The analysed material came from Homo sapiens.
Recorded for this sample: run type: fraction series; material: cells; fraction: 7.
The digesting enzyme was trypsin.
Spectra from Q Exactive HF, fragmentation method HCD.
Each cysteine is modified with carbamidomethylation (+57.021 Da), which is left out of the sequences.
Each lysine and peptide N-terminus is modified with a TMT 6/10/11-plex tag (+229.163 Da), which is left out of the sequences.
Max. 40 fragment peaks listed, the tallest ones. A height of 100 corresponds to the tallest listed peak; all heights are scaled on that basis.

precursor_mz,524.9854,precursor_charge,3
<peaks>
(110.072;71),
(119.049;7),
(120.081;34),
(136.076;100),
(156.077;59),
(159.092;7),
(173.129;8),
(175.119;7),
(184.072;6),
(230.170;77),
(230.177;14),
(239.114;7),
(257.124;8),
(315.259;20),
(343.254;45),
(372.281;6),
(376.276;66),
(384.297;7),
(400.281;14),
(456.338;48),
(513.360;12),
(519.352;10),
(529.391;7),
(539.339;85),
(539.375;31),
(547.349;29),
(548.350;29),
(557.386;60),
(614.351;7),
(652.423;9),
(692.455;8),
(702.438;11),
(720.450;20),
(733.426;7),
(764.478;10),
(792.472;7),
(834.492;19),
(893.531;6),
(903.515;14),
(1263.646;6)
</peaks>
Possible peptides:
- LLTYNSLYK (confidence 0.99)
Molecular formula: C69[13C]8H123N13[15N]2O19 | Calculated monoisotopic mass: 1571.9329 Da | Backbone bonds with an ion: 8 of 8 | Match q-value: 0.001
Ions assigned:
imm(Y) 136.076
tag ion 230.170
a1 315.259
b1 343.254
y1 376.276
b2 456.338
a3 529.391
y2 539.339
b3-18 539.375
b3 557.386
y3 652.423
a4 692.455
b4-18 702.438
b4 720.450
b5 834.492
b6-18 903.515